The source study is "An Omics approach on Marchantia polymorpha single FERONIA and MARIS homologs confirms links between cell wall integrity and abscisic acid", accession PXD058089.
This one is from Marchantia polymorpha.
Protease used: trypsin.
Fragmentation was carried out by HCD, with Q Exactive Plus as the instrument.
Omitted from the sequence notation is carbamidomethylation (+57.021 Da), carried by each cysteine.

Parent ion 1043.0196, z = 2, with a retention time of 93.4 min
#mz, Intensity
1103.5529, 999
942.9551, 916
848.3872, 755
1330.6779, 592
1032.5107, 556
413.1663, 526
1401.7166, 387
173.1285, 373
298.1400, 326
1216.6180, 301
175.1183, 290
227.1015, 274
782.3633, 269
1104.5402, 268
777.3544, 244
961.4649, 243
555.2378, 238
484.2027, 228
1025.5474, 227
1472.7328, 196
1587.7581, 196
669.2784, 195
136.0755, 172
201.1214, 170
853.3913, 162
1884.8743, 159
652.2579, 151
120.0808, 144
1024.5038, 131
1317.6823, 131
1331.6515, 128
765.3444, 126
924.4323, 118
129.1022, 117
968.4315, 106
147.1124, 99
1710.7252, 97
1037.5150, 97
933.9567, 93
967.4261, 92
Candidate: TVPEADAANIAAIAMQDIDR
Reliability: 99%
Modifications: none; Molecular formula: C87H145N25O32S; Precursor mass error: +1.8 ppm; Cleavages seen: 12 of 19; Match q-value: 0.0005; Measured neutral mass: 2084.025 Da
Labelled peaks:
  175.1183 y1
  777.3544 y6
  848.3872 y7
  961.4649 y8
  1032.5107 y9
  1103.5529 y10
  1216.6180 y11
  1330.6779 y12
  1401.7166 y13
  1472.7328 y14
  1587.7581 y15
  942.9551 y18^2
  201.1214 b2
  933.9567 y18-18^2
  173.1285 a2
  227.1015 internal PE
  298.1400 internal PEA
  413.1663 internal PEAD
  484.2027 internal PEADA
  555.2378 internal PEADAA